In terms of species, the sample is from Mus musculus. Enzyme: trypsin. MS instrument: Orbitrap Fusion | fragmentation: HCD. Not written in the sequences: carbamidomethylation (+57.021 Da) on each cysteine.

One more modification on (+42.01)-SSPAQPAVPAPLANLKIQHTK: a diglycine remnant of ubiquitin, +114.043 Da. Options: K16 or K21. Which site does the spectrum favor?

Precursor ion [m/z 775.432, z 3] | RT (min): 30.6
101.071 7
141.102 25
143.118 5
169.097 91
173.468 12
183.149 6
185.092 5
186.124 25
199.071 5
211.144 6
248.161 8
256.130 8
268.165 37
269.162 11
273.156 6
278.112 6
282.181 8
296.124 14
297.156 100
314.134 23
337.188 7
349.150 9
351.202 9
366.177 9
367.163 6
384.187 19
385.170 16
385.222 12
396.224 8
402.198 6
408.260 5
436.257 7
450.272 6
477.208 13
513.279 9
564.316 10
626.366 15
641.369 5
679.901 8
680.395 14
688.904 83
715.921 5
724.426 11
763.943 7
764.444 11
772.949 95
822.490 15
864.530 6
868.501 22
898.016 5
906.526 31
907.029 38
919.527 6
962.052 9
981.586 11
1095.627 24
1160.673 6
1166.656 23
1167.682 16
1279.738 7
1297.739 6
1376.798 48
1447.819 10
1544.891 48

y3 at 385.222, y4 at 513.279 and y5 at 626.366 will fit K16 but will not fit K21. The site of modification is K16; the peptide is (+42.01)-SSPAQPAVPAPLANLK(+114.04)IQHTK.

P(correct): 0.99
Marked peaks:
101.071	imm. Q
141.102	internal PA-CO
169.097	internal PA
183.149	internal PL-CO
185.092	internal SP
199.071	b2-H2O
211.144	internal PL
248.161	y2
256.130	internal SPA
268.165	internal PAV
282.181	internal APL
296.124	b3-H2O
297.156	internal PAQ
314.134	b3
367.163	b4-H2O
384.187	internal SPAQ
385.170	b4
385.222	y3
396.224	internal QPAV
436.257	internal PAVPA
450.272	internal PAPLA
513.279	y4
564.316	internal PAQPAV
626.366	y5
679.901	y11-H2O++
680.395	y11-NH3++
688.904	y11++
724.426	y12++
763.943	y13-H2O++
764.444	y13-NH3++
772.949	y13++
822.490	y14++
868.501	y6
898.016	y16-NH3++
906.526	y16++
907.029	y16++ 13C
962.052	y17-NH3++
981.586	y7
1095.627	y8
1166.656	y9
1279.738	y10
1376.798	y11
1447.819	y12
1544.891	y13